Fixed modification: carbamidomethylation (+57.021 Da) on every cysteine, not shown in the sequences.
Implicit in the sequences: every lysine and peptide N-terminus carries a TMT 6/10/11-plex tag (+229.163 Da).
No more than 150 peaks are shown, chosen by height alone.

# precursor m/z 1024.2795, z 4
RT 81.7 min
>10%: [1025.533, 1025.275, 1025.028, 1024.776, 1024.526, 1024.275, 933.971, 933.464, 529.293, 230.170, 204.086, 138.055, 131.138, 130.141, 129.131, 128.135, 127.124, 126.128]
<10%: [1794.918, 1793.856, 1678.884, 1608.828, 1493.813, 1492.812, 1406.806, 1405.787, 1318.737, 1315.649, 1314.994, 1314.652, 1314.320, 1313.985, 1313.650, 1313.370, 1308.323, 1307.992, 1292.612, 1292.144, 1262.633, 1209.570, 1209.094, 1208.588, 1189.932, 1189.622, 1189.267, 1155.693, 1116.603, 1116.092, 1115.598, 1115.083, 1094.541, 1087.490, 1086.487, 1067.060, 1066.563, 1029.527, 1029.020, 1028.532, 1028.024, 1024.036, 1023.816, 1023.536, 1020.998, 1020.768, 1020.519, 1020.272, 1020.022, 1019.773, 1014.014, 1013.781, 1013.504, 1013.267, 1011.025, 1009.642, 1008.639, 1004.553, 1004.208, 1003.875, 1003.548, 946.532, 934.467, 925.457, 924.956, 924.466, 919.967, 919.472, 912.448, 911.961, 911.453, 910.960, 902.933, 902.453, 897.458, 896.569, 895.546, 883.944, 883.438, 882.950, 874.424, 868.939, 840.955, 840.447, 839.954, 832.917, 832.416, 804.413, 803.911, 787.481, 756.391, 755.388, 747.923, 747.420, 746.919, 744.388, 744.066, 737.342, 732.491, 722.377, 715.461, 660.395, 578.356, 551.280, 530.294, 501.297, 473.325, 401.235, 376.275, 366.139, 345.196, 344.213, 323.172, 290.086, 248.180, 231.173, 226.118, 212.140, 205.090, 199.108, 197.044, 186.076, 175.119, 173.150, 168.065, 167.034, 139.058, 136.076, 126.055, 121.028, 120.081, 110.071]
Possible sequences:
* NGQPESEDKYGTTPPQLDADSSYFLYSKLR - 0.99
Modifications: only the fixed ones
Chemical formula: C174[13C]12H284N41[15N]3O59
Theoretical neutral mass: 4093.0889 Da
Precursor error: +0.0 ppm
Cleavages seen: 21 of 29
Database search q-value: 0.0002
Protein match: Ig-like domain-containing protein (A0A3Q1M3L6)
Location: 290-319
Neutral mass: 4093.089 Da
Residues whose order the peaks leave open: P4-E5, S6-D8, P15-Q16, A19-D20, S22-Y23, S27-L29
Assigned peaks: 1024.526 [parent(4+) M+1], 1024.776 [parent(4+) M+2], 1025.028 [parent(4+) M+3], 126.128 [reporter ion], 1024.275 [parent(4+)], 127.124 [reporter ion], 130.141 [reporter ion], 129.131 [reporter ion], 230.170 [whole tag], 131.138 [reporter ion], 128.135 [reporter ion], 933.464 [b13(2+)], 529.293 [b3], 933.971 [b13(2+) M+1], 1115.083 [y17(2+)], 1020.519 [parent-17(4+) M+2], 136.076 [immonium Y], 1020.022 [parent-17(4+)], 746.919 [y10(2+)], 924.466 [b13-18(2+)], 1020.272 [parent-17(4+) M+1], 1020.768 [parent-17(4+) M+3], 1086.487 [b8], 175.119 [y1], 1003.548 [y22(3+)], 924.956 [b13-17(2+)], 747.420 [y10(2+) M+1], 1003.875 [y22(3+) M+1], 839.954 [y12(2+)], 551.280 [internal-PPQLD], 882.950 [b12(2+)], 501.297 [a3], 1067.060 [y16(2+) M+1], 934.467 [b13(2+) M+2], 803.911 [b10(2+)], 747.923 [y10(2+) M+2], 1019.773 [parent-18(4+)], 1087.490 [b8 M+1], 722.377 [b9(2+)], 895.546 [y5], 804.413 [b10(2+) M+1], 925.457 [b13-17(2+) M+1], 1492.812 [y10], 832.416 [b11(2+)], 344.213 [b1], 323.172 [internal-PPQ], 1004.208 [y22(3+) M+2], 120.081 [immonium F], 1155.693 [y7], 897.458 [y13(2+)], 1008.639 [y6], 1208.588 [b18(2+)], 1209.094 [b18(2+) M+1], 1094.541 [b16(2+)], 530.294 [b3 M+1], 401.235 [b2], 226.118 [internal-QP], 755.388 [b5], 1066.563 [y16(2+)], 1678.884 [y12], 1493.813 [y10 M+1], 1292.612 [b20-18(2+)], 874.424 [b12-17(2+)], 715.461 [y4-17], 578.356 [y7(2+)], 199.108 [internal-TP], 231.173 [whole tag M+1], 756.391 [b5 M+1], 832.917 [b11(2+) M+1], 1189.267 [y27(3+)], 1405.787 [y9], 732.491 [y4], 1009.642 [y6 M+1]

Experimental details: Sample species: Bos taurus. The study asked whether the serum proteome of dairy cows reveals biomarkers of retained placenta. Serum collected 12-24 h after calving from 9 cows with retained placenta and 6 with physiologic puerperium was compared by TMT-labelled LC-MS/MS, with each run holding five samples plus a pooled internal standard. Sample details: material: serum; time: 12-24 h after calving; mixed groups: retained placenta and physiologic puerperium samples plus pooled internal standard. Digestion of the proteins employed trypsin. Mass spectrometer: Q Exactive.